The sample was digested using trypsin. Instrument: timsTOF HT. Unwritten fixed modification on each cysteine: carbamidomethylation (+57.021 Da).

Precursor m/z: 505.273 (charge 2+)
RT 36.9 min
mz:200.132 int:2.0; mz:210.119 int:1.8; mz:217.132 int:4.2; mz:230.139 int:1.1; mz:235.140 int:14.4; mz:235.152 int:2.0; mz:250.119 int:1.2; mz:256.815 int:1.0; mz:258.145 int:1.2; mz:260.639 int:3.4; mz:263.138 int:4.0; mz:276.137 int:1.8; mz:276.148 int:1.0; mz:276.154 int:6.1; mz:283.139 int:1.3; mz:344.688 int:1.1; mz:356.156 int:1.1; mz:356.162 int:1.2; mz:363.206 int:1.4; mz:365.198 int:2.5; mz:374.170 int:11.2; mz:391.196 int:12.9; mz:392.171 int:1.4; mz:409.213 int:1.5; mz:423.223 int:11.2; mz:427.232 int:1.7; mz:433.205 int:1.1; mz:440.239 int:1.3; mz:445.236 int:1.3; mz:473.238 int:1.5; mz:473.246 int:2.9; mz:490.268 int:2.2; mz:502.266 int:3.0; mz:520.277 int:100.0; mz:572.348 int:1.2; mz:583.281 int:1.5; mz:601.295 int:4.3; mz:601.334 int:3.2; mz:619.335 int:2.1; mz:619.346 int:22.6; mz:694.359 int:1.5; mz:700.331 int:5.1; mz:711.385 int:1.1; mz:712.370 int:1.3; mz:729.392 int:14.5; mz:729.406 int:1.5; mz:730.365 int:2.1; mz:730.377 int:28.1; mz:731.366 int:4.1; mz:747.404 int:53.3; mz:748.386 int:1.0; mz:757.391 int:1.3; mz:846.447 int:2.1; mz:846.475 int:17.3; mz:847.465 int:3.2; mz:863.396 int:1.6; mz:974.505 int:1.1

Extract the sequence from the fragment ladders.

With m/z 505.273 and charge 2+, the precursor has a neutral mass of 1008.531 Da.

y ladder (C-terminus first), start = water + proton (19.018):
y2 276.154: +257.136 = maybe A + W, or E + K, or R + T; order not shown
y3 423.223: +147.069 = F
y4 520.277: +97.054 = P
y5 619.346: +99.069 = V
y6 747.404: +128.058 = Q
y7 846.475: +99.071 = V
End of the y ladder to MH+: 163.06 = Y

b series from the N-terminal end, starting value H+ (1.007):
b2 263.138: +262.131 = maybe V + Y; order not shown
b3 391.196: +128.058 = Q
b4 490.268: +99.072 = V

What the steps support is YVQVPF(257.136 Da); they leave the rest open.

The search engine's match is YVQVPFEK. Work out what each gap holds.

- EK: calculated 257.138, observed 257.136
Peptide mass: 1008.528 Da (calculated).

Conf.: almost certain
Marked peaks: a2+ 235.140 | y2-H2O+ 258.145 | y4++ 260.639 | b2+ 263.138 | y2+ 276.154 | a3+ 363.206 | y6-H2O++ 365.198 | b3-NH3+ 374.170 | b3+ 391.196 | y3+ 423.223 | b4-NH3+ 473.238 | b4+ 490.268 | y4-H2O+ 502.266 | y4+ 520.277 | y5-H2O+ 601.334 | y5+ 619.346 | y6-H2O+ 729.392 | y6-NH3+ 730.377 | y6+ 747.404 | y7+ 846.475